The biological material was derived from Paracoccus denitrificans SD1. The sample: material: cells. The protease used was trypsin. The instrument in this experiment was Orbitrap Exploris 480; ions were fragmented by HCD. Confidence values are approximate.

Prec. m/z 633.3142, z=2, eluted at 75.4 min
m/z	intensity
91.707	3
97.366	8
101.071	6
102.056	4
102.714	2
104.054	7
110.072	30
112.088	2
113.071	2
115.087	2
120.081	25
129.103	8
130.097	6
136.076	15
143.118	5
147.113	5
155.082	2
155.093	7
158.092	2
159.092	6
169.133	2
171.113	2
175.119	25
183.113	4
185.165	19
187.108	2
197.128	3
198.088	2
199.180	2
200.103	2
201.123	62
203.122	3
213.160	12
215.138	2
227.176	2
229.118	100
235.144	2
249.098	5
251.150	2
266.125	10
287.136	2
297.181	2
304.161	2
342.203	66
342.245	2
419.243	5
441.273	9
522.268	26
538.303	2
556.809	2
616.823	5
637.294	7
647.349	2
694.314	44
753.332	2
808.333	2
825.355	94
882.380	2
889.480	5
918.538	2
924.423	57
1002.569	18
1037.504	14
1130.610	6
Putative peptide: DLLVMGDAFER - 99%
Elemental formula: C55H88N14O18S | Calculated monoisotopic mass: 1264.6122 Da | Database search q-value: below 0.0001 | Protein: Extracellular solute-binding protein, family 1 (Pden_4943, A1BBV9) | Observed mass: 1264.614 Da
Explained peaks:
102.056  imm(E)
104.054  imm(M)
112.088  imm(R-NH3)
120.081  imm(F)
158.092  y1-NH3
175.119  y1
185.165  int LV-CO
199.180  int LL-CO
201.123  a2
213.160  int LV
227.176  int LL
229.118  b2
287.136  y2-NH3
304.161  y2
342.203  b3
441.273  b4
522.268  y4
637.294  y5
694.314  y6
808.333  y7-NH3
825.355  y7
924.423  y8
1037.504  y9